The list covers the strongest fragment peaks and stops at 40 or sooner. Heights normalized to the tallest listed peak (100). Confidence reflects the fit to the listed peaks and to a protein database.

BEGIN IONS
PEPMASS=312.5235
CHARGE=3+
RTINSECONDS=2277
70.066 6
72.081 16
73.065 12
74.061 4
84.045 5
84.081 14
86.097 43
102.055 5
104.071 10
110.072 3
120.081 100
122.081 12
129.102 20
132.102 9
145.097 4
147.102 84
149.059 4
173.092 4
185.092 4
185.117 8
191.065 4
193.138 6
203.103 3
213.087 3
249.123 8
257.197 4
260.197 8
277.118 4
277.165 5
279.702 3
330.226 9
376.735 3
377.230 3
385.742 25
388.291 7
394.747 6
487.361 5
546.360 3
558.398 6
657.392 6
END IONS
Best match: FETAVKKL
Estimated confidence: very high, 99%
Mods: none; Formula: C44H74N10O12; Monoisotopic mass: 934.5488 Da; Cleavages seen: 7 of 7; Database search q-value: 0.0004; Taxon: Homo sapiens; Order taken from the database: none
Identified fragments:
V immonium	72.081
T immonium	74.061
E-H2O immonium	84.045
K-NH3 immonium	84.081
L/I immonium	86.097
E immonium	102.055
F immonium	120.081
y1	132.102
int. TA-CO	145.097
int. TA	173.092
a2	249.123
int. KK	257.197
y2	260.197
b2	277.118
y5++	279.702
y6++	330.226
y7-H2O++	385.742
y3	388.291
y7++	394.747
y4	487.361
y5	558.398

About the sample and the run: Sample: Homo sapiens. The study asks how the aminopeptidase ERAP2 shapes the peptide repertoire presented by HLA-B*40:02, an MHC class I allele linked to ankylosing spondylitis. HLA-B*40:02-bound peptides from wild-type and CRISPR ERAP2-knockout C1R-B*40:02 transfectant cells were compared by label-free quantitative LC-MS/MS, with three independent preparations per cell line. Conditions of this sample: strain: HMy2.C1R transfected with HLA-B*40:02; material: B lymphoblastoid cells; extract: HLA class I-bound peptides (W6/32 immunoaffinity, acid elution). Keep in mind that nobody digested this sample with a protease before measuring it. The instrument was Q Exactive, and the fragmentation method was HCD.